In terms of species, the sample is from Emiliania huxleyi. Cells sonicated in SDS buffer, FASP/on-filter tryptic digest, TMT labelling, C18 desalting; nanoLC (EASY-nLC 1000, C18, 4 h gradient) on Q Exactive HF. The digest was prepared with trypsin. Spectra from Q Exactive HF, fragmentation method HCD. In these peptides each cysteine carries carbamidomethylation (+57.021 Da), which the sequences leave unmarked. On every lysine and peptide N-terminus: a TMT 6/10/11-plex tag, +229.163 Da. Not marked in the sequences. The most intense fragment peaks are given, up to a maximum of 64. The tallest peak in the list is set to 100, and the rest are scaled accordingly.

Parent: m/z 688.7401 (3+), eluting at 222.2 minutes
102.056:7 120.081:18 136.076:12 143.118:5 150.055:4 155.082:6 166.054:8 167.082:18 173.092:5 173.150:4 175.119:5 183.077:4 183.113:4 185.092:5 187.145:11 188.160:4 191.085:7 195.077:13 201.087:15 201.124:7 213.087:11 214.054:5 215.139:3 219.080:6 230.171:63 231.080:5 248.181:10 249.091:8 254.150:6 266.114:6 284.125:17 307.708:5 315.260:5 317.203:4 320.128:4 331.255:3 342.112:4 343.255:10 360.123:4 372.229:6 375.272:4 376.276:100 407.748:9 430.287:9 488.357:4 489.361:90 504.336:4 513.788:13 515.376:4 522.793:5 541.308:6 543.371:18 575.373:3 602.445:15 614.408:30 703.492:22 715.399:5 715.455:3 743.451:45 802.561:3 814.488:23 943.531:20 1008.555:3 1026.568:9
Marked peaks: 376.276 -> y(1); 489.361 -> y(2); 602.445 -> y(3); 703.492 -> y(4); 802.561 -> y(5); 343.255 -> b(1); 430.287 -> b(2); 543.371 -> b(3); 614.408 -> b(4); 743.451 -> b(5); 814.488 -> b(6); 943.531 -> b(7); 1026.568 -> b(8)-H2O; 315.260 -> a(1); 515.376 -> a(3); 715.455 -> a(5); 173.092 -> int(AE-CO); 183.077 -> int(AE-H2O); 183.113 -> int(SL-H2O); 187.145 -> int(TI-CO); 191.085 -> int(M(+15.99)A-CO); 201.087 -> int(AE); 201.124 -> int(SL); 215.139 -> int(TI); 219.080 -> int(M(+15.99)A); 231.080 -> int(TM(+15.99)-H2O); 249.091 -> int(TM(+15.99)); 320.128 -> int(TM(+15.99)A); 102.056 -> immonium E; 230.171 -> intact tag
Leading candidate: LSLAEAETM(+15.99)AVTILK (high, 99%)
Modifications: oxidation on M9; Theoretical neutral mass: 2063.1954 Da; Share of listed intensity explained: 70%; Bonds covered: 12 of 14; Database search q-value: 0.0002; Observed mass: 2063.198 Da